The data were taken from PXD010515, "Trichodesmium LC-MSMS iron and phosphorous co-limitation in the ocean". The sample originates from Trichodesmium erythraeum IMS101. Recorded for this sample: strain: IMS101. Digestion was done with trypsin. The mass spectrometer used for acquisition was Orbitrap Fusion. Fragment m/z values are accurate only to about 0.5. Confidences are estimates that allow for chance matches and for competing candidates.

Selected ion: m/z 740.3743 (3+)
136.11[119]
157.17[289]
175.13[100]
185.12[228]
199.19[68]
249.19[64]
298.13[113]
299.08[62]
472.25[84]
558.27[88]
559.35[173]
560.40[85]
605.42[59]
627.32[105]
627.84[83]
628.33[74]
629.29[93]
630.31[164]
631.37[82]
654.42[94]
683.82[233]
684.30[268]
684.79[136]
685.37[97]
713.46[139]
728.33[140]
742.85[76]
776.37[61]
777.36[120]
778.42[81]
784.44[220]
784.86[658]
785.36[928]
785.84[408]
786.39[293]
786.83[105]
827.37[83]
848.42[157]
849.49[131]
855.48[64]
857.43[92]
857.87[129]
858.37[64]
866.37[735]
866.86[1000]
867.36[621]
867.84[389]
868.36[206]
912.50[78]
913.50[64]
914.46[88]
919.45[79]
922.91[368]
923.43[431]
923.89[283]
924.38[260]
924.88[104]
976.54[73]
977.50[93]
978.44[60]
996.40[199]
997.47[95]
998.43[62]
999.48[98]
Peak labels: y(1) +R (175.13) | y(4) +ALL (472.25) | y(5) +S (559.35) | y(6) +A (630.31) | y(7) +M(ox) (777.36) | y(8) +A (848.42) | y(9) +A (919.45) | y(10) +G (976.54) | b(5) (558.27) | b(6) +A (629.29) | b(7) +V (728.33) | b(8) +V (827.37) | b(9) +S (914.46) | y(1)-18 (157.17) | y(5) M+1 (560.40) | y(6) M+1 (631.37)
Suggested sequence: DKQADAVVSAGNSGAAM(ox)ASALLR - 0.99
Modifications: oxidation on M17 | Elemental formula: C90H155N29O34S | Precursor error: -0.1 ppm | Backbone bonds with an ion: 13 of 22 | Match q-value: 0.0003 | Protein match: Phosphate acyltransferase (plsX, Q114K1) | Taxon: Trichodesmium erythraeum | Order not shown by the fragments: D1-D5, A10-S13, A20-L22